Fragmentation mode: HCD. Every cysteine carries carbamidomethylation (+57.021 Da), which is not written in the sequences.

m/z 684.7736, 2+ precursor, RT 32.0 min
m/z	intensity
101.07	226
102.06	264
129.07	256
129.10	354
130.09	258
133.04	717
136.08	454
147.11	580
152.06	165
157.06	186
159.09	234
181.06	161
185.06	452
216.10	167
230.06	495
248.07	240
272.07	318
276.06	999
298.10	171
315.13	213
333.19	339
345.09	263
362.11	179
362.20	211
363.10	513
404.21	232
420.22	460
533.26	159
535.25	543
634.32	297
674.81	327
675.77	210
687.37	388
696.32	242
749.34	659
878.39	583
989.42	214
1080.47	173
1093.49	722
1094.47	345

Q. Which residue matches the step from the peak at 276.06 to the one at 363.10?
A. Difference 87.04, in line with serine (S) (residue mass 87.03).

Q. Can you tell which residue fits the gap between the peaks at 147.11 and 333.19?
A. The gap is 186.08, which matches tryptophan (W), residue mass 186.08.

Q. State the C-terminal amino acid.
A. K, that is, lysine.

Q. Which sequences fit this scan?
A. {"CDSQEDVDSWK": "99%"}

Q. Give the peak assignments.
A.
* 101.07 = imm(Q)
* 102.06 = imm(E)
* 129.10 = y1-H2O
* 130.09 = y1-NH3
* 133.04 = a1
* 147.11 = y1
* 159.09 = imm(W)
* 216.10 = internal-SQ
* 248.07 = a2
* 276.06 = b2
* 333.19 = y2
* 345.09 = b3-H2O
* 363.10 = b3
* 420.22 = y3
* 535.25 = y4
* 634.32 = y5
* 675.77 = precursor-H2O(2+)
* 749.34 = y6
* 878.39 = y7
* 989.42 = y8-NH3
* 1093.49 = y9

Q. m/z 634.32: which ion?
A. Peak at m/z 634.32, assigned y5: the last 5 residues (VDSWK), charge 1+.

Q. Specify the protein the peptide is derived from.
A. Dynamin-2 (DNM2, P50570), residues 607 to 617; the same sequence is also encoded elsewhere (other genes: 1).